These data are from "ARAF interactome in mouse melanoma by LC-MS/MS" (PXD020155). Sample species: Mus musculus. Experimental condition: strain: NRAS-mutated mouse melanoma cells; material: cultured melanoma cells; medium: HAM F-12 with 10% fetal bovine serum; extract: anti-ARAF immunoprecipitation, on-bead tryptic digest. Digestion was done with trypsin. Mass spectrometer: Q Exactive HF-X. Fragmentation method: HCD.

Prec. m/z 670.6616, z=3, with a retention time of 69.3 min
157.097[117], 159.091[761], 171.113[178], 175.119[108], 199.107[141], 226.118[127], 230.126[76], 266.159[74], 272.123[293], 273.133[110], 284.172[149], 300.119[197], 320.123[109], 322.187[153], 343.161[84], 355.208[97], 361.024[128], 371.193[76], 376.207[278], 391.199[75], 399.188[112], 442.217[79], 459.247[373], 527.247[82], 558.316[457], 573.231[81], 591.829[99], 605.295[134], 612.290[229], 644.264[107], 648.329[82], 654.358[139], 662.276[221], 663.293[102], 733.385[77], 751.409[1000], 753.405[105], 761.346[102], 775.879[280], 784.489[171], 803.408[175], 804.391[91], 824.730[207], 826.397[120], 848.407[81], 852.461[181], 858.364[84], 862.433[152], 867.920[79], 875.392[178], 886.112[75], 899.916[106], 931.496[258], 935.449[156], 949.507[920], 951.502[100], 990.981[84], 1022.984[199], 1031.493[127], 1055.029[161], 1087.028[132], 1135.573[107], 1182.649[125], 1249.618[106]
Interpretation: VGDFGDAVNWPTPGEIAHK
Confidence: very high, 99%
Mods: none
Formula: C91H132N24O28
Mass error: -0.7 ppm
Share of listed intensity explained: 52%
Backbone bonds with an ion: 11 of 18
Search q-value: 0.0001
Protein match: La-related protein 1 (Larp1, Q6ZQ58)
Position in protein: 140-158
Species: Mus musculus
Stretches of unproven order: V1-G2, F4-A7, G14-I16, H18-K19
Peak annotations: 751.409 [y7] | 949.507 [y9] | 159.091 [imm W] | 272.123 [b3] | 376.207 [y7^2] | 931.496 [y9-H2O] | 662.276 [b7] | 852.461 [y8] | 171.113 [int. AV] | 875.392 [b9] | 322.187 [int. IAH] | 284.172 [y2] | 199.107 [int. PT] | 654.358 [y6] | 157.097 [b2] | 320.123 [int. GDF] | 644.264 [b7-H2O] | 1249.618 [y11] | 761.346 [b8] | 355.208 [y3] | 343.161 [int. GDAV] | 858.364 [b9-NH3] | 573.231 [b6-H2O] | 371.193 [int. GEIA] | 266.159 [y2-H2O]